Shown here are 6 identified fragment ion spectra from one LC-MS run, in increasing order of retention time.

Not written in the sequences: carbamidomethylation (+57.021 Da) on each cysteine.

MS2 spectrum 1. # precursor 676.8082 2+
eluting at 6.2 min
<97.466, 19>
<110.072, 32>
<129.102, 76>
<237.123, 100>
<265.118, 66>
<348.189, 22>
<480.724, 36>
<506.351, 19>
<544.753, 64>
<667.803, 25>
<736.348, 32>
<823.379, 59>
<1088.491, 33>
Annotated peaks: 348.189 [y3 +SNK], 736.348 [y7], 823.379 [y8 +S], 480.724 [y9(2+) +H], 1088.491 [y11 +AG], 544.753 [y11(2+)], 265.118 [b2 +TY], 129.102 [y1-18], 237.123 [a2], 667.803 [parent-18(2+)], 110.072 [imm(H)]
Proposed sequence: TYAGHSTASESNK (prob. 90%)
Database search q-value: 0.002 | Precursor neutral mass: 1351.602 Da | Order taken from the database: T1-Y2, A3-G4, T7-E10, S11-K13

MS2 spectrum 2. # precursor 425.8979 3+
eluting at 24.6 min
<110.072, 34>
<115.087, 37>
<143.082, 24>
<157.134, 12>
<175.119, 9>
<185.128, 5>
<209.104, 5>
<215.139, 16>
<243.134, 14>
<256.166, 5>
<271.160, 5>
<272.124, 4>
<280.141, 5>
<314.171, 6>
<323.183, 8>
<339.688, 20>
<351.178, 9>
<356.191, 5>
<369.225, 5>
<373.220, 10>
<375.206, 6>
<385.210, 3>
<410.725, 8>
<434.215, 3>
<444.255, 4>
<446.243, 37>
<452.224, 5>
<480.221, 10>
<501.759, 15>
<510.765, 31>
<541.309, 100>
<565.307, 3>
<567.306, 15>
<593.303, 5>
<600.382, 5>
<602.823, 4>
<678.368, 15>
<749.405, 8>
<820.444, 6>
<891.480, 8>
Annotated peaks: 175.119 [y1 +R], 373.220 [y3 +PT], 444.255 [y4 +A], 541.309 [y5 +P], 271.160 [y5(2+)], 678.368 [y6 +H], 339.688 [y6(2+)], 749.405 [y7 +A], 375.206 [y7(2+)], 820.444 [y8 +A], 410.725 [y8(2+)], 891.480 [y9 +A], 446.243 [y9(2+)], 510.765 [y10(2+) +E], 567.306 [y11(2+) +L], 602.823 [y12(2+) +A], 143.082 [b2 +AA], 256.166 [b3 +L], 385.210 [b4 +E], 356.191 [y3-17], 501.759 [y10-18(2+)], 115.087 [a2], 157.134 [AL-28 internal], 185.128 [AL internal], 209.104 [AH internal], 215.139 [LE-28 internal], 243.134 [LE internal], 272.124 [EAA internal], 280.141 [AAH internal], 314.171 [ALE internal], 351.178 [AAAH internal], 110.072 [imm(H)]
Proposed sequence: AALEAAAHPAPTR (prob. 99%)
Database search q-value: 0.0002 | Precursor neutral mass: 1274.672 Da | Order taken from the database: P11-T12

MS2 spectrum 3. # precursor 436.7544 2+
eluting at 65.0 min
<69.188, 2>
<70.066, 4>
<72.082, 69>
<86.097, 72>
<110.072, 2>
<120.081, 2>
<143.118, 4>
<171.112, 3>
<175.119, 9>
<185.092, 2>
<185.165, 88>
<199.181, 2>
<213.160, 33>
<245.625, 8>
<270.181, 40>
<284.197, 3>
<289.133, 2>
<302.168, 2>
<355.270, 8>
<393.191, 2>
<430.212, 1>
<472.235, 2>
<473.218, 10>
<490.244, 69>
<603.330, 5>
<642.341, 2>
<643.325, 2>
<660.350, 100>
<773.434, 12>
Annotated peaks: 175.119 [y1 +R], 393.191 [y3 +SM], 490.244 [y4 +P], 245.625 [y4(2+)], 603.330 [y5 +L], 302.168 [y5(2+)], 660.350 [y6 +G], 773.434 [y7 +L], 213.160 [b2 +VL], 270.181 [b3 +G], 289.133 [y2-17], 472.235 [y4-18], 473.218 [y4-17], 642.341 [y6-18], 643.325 [y6-17], 185.165 [a2], 143.118 [LG-28 internal], 171.112 [LG internal], 185.092 [PS internal], 284.197 [LGL internal], 70.066 [imm(P)], 72.082 [imm(V)], 86.097 [imm(L/I)]
Proposed sequence: VLGLPSMR (prob. 99%)
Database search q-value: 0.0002 | Precursor neutral mass: 871.494 Da | Order taken from the database: S6-M7

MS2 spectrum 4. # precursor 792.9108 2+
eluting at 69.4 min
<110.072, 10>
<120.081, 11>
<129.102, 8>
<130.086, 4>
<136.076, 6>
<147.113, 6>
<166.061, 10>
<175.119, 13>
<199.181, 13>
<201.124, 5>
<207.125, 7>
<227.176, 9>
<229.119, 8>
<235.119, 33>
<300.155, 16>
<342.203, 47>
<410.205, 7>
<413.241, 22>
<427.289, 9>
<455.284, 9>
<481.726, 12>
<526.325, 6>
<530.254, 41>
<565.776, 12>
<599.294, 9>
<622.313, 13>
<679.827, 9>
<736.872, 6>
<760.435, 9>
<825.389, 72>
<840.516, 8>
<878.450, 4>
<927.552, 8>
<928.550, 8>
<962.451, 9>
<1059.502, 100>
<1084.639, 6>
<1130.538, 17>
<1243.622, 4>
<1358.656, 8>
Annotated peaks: 175.119 [y1 +R], 599.294 [y5], 825.389 [y7 +PE], 962.451 [y8 +H], 481.726 [y8(2+)], 1059.502 [y9 +P], 530.254 [y9(2+)], 1130.538 [y10 +A], 565.776 [y10(2+)], 1243.622 [y11 +L], 622.313 [y11(2+)], 1358.656 [y12 +D], 679.827 [y12(2+)], 227.176 [b2 +LL], 342.203 [b3 +D], 455.284 [b4 +L], 526.325 [b5 +A], 760.435 [b7 +PH], 199.181 [a2], 427.289 [a4], 201.124 [LD-28 internal], 207.125 [PH-28 internal], 229.119 [LD internal], 235.119 [PH internal], 300.155 [DLA internal], 413.241 [LDLA internal], 110.072 [imm(H)], 120.081 [imm(F)], 136.076 [imm(Y)]
Proposed sequence: LLDLAPHPEGGFYR (prob. 99%)
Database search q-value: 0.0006 | Precursor neutral mass: 1583.807 Da | Order taken from the database: P8-E9, G10-Y13

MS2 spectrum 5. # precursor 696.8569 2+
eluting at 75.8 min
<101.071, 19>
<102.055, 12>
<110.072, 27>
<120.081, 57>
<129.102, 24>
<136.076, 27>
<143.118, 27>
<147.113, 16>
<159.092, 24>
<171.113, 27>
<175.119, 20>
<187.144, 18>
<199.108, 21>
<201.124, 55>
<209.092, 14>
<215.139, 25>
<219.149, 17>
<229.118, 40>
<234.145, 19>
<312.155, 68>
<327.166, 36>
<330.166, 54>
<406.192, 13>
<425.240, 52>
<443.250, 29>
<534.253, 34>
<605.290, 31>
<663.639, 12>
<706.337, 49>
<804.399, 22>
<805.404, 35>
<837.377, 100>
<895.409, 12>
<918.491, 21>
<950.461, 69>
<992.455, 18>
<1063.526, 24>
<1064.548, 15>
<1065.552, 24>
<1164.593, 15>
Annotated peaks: 147.113 [y1 +K], 234.145 [y2 +S], 406.192 [y4 +GD], 534.253 [y6 +GA], 605.290 [y7 +A], 706.337 [y8 +T], 837.377 [y9 +M], 950.461 [y10 +I], 1164.593 [y12 +TL], 229.118 [b2 +DL], 330.166 [b3 +T], 443.250 [b4 +L], 129.102 [y1-18], 312.155 [b3-18], 425.240 [b4-18], 201.124 [a2], 187.144 [LT-28 internal], 215.139 [LT internal]
Proposed sequence: DLTLIMTAGAGDSK (prob. 99%)
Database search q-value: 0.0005 | Precursor neutral mass: 1391.699 Da | Order taken from the database: D1-L2, G9-A10, G11-D12

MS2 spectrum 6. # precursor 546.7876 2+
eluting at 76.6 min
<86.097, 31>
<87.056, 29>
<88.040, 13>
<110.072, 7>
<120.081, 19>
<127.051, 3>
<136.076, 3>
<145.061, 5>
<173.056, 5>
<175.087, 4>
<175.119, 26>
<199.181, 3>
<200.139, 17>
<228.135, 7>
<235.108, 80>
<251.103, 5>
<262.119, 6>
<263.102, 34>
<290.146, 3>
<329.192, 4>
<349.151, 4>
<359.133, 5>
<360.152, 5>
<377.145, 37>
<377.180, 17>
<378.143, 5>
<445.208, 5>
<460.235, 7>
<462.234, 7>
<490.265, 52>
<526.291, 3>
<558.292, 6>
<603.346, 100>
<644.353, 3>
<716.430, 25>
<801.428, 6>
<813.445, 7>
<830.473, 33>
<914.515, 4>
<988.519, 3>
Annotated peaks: 175.119 [y1 +R], 290.146 [y2 +D], 377.180 [y3 +S], 490.265 [y4 +L], 603.346 [y5 +L], 716.430 [y6 +I], 830.473 [y7 +N], 263.102 [b2 +DF], 377.145 [b3 +N], 360.152 [y3-17], 813.445 [y7-17], 359.133 [b3-18], 88.040 [a1], 235.108 [a2], 349.151 [a3], 200.139 [NI-28 internal], 228.135 [NI internal], 262.119 [FN internal], 86.097 [imm(L/I)], 87.056 [imm(N)], 120.081 [imm(F)]
Proposed sequence: DFNILLSDR (prob. 99%)
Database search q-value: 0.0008 | Precursor neutral mass: 1091.561 Da | Order taken from the database: D1-F2

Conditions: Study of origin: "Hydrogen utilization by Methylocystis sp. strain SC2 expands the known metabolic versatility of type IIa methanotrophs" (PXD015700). Biological source: Methylocystis hydrogenophila. The study tests whether the type IIa methanotroph Methylocystis sp. strain SC2 can use hydrogen together with methane to raise biomass and protein yield. Cultures were grown at different CH4/O2 ratios with or without added H2, and their proteomes were compared by label-free proteomics. Recorded for this sample: strain: SC2; material: cells. Peptides were produced with trypsin as the protease. What were the spectra measured on? Q Exactive.